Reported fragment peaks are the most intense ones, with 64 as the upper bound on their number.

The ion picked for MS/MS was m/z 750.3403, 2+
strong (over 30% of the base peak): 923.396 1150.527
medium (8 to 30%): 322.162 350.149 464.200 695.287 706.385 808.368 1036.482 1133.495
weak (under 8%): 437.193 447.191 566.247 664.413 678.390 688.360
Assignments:
ion	m/z
b2	350.149
y3	437.193
b3	464.200
y4	566.247
y5	695.287
y6	808.368
y7	923.396
y8	1036.482
y9-17	1133.495
y9	1150.527
Top hit: YWNIDLEEMMR
Assignment confidence: 99%
Other possibilities: n/a
Modified residues: none | Molecular formula: C66H98N16O20S2 | Share of listed intensity explained: 85% | Bonds covered: 7 of 10 | Organism: Arabidopsis thaliana | Order not shown by the fragments: Y1-W2, M9-R11

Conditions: Sample: Arabidopsis thaliana. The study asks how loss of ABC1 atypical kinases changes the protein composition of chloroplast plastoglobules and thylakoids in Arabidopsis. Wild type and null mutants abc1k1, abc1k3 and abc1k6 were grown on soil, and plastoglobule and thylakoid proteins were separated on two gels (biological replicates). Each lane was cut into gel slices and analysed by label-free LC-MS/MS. Conditions of this sample: strain: Col-0; time: 2.5 weeks growth; medium: soil, 16 hour photoperiod. The proteins had been digested by trypsin. Measurements were performed with Q Exactive as the instrument.